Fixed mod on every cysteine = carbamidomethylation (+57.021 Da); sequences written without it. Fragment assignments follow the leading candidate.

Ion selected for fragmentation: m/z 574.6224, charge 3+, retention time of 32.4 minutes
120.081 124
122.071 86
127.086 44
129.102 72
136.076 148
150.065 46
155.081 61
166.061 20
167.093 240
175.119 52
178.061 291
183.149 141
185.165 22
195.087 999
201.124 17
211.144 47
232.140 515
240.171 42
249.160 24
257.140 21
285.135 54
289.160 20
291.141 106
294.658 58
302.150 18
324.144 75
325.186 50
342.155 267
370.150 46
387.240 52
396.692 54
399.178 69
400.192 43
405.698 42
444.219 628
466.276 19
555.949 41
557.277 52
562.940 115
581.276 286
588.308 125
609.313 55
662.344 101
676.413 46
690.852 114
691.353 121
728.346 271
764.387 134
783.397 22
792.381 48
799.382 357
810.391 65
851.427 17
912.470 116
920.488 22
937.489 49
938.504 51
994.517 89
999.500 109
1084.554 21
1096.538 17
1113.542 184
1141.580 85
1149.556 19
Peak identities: y1 175.119 | y2 232.140 | y4 444.219 | y5 581.276 | y5++ 291.141 | y6 728.346 | y7 799.382 | y7++ 400.192 | y8 912.470 | y9 999.500 | y10 1113.542 | y10++ 557.277 | y12++ 662.344 | y13++ 690.852 | y14++ 764.387 | b2 195.087 | b3 342.155 | b4 399.178 | b6 609.313 | b8 810.391 | b8++ 405.698 | b10 994.517 | b11 1141.580 | b3-H2O 324.144 | b8-H2O 792.381 | b8-H2O++ 396.692 | a2 167.093 | int(GP-CO) 127.086 | int(GP) 155.081 | int(PI-CO) 183.149 | int(SL) 201.124 | int(PI) 211.144 | int(HF-CO) 257.140 | int(HF) 285.135 | int(FGP) 302.150 | int(PIN) 325.186 | imm F 120.081 | y13++ 13C 691.353
Leading candidate: GHFGPINSLAFHPDGR 0.99
PTMs: none
Chemical formula: C78H112N24O21
Monoisotopic mass: 1720.8434 Da
Bonds covered: 12 of 15
Precursor neutral mass: 1720.845 Da
Residues whose order the peaks leave open: G1-H2, P5-I6, P13-D14

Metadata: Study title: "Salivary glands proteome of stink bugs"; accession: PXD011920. Protease: trypsin. The data come from Q Exactive Plus.